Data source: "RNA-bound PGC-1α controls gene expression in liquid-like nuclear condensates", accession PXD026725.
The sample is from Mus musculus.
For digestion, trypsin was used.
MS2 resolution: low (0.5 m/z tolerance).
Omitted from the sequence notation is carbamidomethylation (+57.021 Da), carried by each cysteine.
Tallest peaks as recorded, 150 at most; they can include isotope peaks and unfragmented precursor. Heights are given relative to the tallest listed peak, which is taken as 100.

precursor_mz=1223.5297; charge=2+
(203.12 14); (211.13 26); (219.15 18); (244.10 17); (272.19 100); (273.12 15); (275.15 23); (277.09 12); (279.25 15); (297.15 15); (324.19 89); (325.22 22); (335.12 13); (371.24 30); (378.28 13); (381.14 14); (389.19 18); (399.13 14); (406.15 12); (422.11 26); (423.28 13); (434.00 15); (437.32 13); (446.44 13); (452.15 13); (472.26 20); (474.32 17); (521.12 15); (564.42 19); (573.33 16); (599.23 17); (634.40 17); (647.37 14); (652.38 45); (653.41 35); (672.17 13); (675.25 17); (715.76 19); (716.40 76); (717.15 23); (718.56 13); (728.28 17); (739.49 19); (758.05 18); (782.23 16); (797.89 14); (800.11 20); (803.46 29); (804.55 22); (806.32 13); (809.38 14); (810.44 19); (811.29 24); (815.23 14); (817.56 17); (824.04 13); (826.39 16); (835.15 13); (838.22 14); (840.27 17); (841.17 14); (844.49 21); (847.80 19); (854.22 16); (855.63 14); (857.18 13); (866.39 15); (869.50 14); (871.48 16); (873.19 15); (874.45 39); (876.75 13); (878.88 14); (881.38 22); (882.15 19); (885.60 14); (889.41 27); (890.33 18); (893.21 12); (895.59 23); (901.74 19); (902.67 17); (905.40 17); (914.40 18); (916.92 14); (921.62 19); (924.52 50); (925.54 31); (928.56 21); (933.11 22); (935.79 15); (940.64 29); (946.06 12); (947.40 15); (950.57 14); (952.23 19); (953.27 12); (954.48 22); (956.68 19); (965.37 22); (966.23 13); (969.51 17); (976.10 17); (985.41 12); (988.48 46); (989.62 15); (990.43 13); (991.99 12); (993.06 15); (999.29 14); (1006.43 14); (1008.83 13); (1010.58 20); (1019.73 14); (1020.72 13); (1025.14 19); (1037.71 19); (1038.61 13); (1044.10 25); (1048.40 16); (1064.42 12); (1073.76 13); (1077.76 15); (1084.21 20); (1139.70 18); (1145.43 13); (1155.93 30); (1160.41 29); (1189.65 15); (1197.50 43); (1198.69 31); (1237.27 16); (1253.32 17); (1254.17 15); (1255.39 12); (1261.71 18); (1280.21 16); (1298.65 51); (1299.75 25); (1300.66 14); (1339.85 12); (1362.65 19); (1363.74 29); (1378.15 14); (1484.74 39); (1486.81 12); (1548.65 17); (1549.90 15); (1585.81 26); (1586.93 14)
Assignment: VFCNM[Oxidation]ETGETCINASPM[Oxidation]TVPR (99%)
Mods: oxidation on M5 and oxidation on M17; Molecular formula: C99H160N28O36S4; Monoisotopic mass: 2445.0433 Da; Precursor mass error: +0.6 ppm; Bond coverage: 10 of 20; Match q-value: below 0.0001; Source protein: Collagen alpha-1(III) chain (Col3a1, P08121); Protein positions: 1290-1310; Protein's organism: Mus musculus; Precursor neutral mass: 2445.045 Da; Stretches of unproven order: V1-T7, G8-E9, C11-I12, P16-M17, P20-R21
What each peak is: 272.19 (y2), 371.24 (y3), 472.26 (y4), 716.40 (y6), 803.46 (y7), 874.45 (y8), 988.48 (y9), 1261.71 (y11), 1362.65 (y12), 1548.65 (y14), 389.19 (b3-H2O), 219.15 (a2), 989.62 (y9+i)